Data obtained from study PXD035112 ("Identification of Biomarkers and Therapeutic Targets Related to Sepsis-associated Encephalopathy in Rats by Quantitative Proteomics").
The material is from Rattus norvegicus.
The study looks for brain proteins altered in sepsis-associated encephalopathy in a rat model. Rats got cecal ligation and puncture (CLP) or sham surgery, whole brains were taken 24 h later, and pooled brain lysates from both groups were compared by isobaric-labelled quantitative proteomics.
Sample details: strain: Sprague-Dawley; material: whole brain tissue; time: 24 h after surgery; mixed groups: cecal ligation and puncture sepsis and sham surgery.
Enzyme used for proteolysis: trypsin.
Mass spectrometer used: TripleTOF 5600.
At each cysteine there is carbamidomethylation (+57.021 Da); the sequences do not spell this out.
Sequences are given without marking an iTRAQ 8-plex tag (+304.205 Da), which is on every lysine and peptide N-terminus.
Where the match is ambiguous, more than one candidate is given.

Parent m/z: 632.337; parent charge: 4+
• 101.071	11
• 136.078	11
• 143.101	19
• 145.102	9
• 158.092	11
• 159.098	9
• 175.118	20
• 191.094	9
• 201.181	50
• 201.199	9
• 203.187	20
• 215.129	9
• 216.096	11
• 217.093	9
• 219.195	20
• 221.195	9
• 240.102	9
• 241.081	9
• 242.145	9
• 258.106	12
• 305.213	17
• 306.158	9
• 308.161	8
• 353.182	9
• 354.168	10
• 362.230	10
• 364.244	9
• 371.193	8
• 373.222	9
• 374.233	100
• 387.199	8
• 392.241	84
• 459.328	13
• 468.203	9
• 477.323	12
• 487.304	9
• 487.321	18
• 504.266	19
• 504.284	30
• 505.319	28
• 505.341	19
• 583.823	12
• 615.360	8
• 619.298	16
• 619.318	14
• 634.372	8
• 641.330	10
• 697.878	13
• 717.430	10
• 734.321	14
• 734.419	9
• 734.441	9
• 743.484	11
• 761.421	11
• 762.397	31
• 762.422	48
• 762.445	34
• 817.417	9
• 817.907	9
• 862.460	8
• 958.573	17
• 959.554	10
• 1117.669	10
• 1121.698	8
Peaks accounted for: 175.118 y1; 504.284 y4; 619.298 y5; 734.321 y6; 583.823 y7++; 641.330 y8++; 697.878 y9++; 762.397 y10++; 392.241 b1; 762.422 b4; 158.092 y1-NH3; 817.417 y11-H2O++; 817.907 y11-NH3++; 487.321 b2-H2O; 364.244 a1; 353.182 IQE-H2O internal; 371.193 IQE internal; 101.071 imm Q; 305.213 tag ion
Suggested sequence: SIQEIQELDKDDESLR (confidence 0.99)
Elemental formula: C93[13C]14H180N28[15N]2O39
Calculated mass: 2525.3434 Da
Explained intensity: 36%
Bonds covered: 10 of 15
Source protein: Rho GDP-dissociation inhibitor 1 (Arhgdia, Q5XI73)
Position in protein: 34-49
Species: Rattus norvegicus
Order not shown by the fragments: I2-E4, I5-Q6, E13-L15